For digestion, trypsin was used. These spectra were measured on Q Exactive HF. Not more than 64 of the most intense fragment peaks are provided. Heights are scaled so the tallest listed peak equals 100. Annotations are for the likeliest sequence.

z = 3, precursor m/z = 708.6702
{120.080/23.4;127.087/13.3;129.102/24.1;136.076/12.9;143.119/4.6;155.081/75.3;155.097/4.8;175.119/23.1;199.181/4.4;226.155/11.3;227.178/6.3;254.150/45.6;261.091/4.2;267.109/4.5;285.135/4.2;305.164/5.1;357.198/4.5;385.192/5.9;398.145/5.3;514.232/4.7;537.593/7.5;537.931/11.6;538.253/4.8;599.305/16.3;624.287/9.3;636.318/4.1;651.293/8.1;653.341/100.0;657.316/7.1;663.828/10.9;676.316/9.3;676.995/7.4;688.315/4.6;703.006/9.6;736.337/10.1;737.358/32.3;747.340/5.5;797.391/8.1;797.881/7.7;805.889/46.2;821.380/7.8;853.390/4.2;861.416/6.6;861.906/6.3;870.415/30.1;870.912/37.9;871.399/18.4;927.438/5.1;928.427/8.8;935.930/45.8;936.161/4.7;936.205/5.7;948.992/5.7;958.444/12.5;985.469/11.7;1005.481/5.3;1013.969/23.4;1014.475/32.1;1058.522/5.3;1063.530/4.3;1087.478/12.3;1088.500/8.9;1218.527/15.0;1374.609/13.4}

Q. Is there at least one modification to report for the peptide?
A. Nope.

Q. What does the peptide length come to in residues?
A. Length: 18 residues.

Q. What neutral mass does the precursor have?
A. A neutral mass of 2122.989 Da follows from (m/z − 1.00728) × 3.

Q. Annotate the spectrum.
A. 175.119 = y1 +R, 653.341 = y5, 599.305 = y10^2, 663.828 = y11^2 +E, 737.358 = y12^2 +F, 805.889 = y13^2 +H, 870.415 = y14^2 +E, 935.930 = y15^2 +M, 624.287 = y15^3, 985.469 = y16^2 +V, 657.316 = y16^3, 1013.969 = y17^2 +G, 676.316 = y17^3, 155.081 = b2 +PG, 254.150 = b3 +V, 385.192 = b4 +M, 514.232 = b5 +E, 651.293 = b6 +H, 736.337 = b13^2, 305.164 = y2-NH3, 636.318 = y5-NH3, 861.906 = y14-NH3^2, 127.087 = a2, 226.155 = a3, 357.198 = a4, 261.091 = internal ME, 267.109 = internal EH, 285.135 = internal HF, 120.080 = immonium F, 870.912 = y14^2 isotope, 1014.475 = y17^2 isotope

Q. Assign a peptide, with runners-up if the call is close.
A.
1. PGVMEHFETATRDPSFFR: 99%